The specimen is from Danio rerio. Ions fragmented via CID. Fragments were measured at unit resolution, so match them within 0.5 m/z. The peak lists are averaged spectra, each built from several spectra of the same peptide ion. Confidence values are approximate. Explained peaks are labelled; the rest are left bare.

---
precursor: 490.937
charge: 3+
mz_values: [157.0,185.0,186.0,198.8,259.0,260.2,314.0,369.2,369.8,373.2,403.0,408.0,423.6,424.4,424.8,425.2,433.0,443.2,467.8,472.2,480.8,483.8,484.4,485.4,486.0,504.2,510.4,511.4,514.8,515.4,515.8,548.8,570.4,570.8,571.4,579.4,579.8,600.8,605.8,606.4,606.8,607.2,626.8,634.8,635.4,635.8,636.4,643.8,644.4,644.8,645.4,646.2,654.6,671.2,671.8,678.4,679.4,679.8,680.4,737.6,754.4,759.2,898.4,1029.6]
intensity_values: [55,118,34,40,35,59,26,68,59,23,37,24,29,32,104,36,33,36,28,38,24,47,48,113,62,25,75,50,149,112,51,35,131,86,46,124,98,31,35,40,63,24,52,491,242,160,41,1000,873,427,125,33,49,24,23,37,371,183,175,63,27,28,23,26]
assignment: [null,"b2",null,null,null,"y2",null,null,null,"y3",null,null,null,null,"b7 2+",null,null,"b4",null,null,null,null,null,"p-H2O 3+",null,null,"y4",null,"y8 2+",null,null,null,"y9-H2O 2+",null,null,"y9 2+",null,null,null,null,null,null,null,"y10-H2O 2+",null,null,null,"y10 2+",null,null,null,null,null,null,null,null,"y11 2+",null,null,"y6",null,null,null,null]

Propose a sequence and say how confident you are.
* LAEEYQNIHIIK | very high

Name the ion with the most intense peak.
Ion y10 2+ is the peak at m/z 643.8: the last 10 residues (EEYQNIHIIK), charge 2+.